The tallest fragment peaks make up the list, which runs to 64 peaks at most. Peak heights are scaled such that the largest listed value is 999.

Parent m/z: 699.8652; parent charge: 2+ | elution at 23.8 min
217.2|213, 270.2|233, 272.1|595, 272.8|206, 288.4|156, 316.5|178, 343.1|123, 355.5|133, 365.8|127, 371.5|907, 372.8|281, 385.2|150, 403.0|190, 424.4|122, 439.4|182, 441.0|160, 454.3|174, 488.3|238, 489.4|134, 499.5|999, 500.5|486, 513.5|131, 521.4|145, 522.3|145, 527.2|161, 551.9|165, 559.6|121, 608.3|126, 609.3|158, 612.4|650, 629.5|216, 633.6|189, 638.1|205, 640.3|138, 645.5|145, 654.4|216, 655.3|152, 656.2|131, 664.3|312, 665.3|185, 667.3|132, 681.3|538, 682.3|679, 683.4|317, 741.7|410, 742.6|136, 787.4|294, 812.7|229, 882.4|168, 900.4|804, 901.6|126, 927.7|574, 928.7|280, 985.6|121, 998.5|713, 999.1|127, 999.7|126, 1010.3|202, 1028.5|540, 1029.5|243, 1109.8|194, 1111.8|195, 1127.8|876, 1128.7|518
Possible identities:
1. SEALADAELQVPR [99%]
Modified residues: none
Elemental formula: C59H99N17O22
Precursor mass error: +0.6 ppm
Bonds covered: 10 of 12
Protein: Pyrrolo-quinoline quinone repeat domain-containing protein (SLIV_05320, A0ABN4DLH5)
Protein positions: 345-357
Protein's organism: Streptomyces lividans
Neutral mass: 1397.716 Da
Stretches of unproven order: S1-E2, P12-R13
Assigned peaks:
272.1 → y2
499.5 → y4
612.4 → y5
741.7 → y6
812.7 → y7
927.7 → y8
998.5 → y9
1111.8 → y10
217.2 → b2
288.4 → b3
787.4 → b8
900.4 → b9
1028.5 → b10
1127.8 → b11
270.2 → b3-H2O
454.3 → b5-H2O
640.3 → b7-H2O
1109.8 → b11-H2O
371.5 → y3 or y6 2+
742.6 → y6 isotope
928.7 → y8 isotope
1029.5 → b10 isotope
1128.7 → b11 isotope

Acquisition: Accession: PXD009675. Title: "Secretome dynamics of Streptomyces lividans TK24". Organism(s): Streptomyces lividans TK24. Experimental condition: strain: TK24; material: culture supernatant (secretome); medium: minimal medium; time: late-log exponential phase; method: in-solution digestion. The digest was prepared with trypsin. Spectra were acquired by CID fragmentation. Fragment masses are of low resolution, good to about 0.5 m/z.